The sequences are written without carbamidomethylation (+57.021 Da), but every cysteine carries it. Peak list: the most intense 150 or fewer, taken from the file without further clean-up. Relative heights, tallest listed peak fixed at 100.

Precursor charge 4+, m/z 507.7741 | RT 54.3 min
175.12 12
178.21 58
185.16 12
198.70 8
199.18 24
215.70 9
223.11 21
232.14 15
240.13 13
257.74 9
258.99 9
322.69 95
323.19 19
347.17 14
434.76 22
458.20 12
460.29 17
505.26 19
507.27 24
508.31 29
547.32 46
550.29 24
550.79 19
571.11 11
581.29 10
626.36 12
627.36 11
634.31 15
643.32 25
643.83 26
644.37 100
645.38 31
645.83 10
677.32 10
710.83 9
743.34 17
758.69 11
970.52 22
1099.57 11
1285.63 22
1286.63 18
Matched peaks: y1 at 175.12; y6(2+) at 322.69; y6(2+)+i at 323.19; y4 at 460.29; y5 at 547.32; b8(2+) at 550.29; b8(2+)+i at 550.79; y6-18 at 626.36; b10-18(2+) at 634.31; b10(2+) at 643.32; b10(2+)+i at 643.83; y6 at 644.37; y6+i at 645.38; b7 at 970.52; b8 at 1099.57; b10 at 1285.63; b10+i at 1286.63
Assignment: K[GG]IRLESEEEGVPSTAIR
Conf.: probable
Mods: a diglycine remnant of ubiquitin on K1 | Formula: C85H146N26O31 | Explained intensity: 57% | Bond coverage: 7 of 16 | Stretches of unproven order: K1-E7, E9-G10, T14-I16

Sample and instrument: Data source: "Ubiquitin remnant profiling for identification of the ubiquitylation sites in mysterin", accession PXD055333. Sample species: Homo sapiens. Experimental condition: strain: HEK293T; material: cells; genotype: mysterin RZ finger mutant (H4509A) overexpression; extract: K-ε-GG ubiquitin remnant peptide enrichment. Protease for the digest: trypsin. For these measurements the instrument was Orbitrap Fusion Lumos and fragmentation was done by HCD.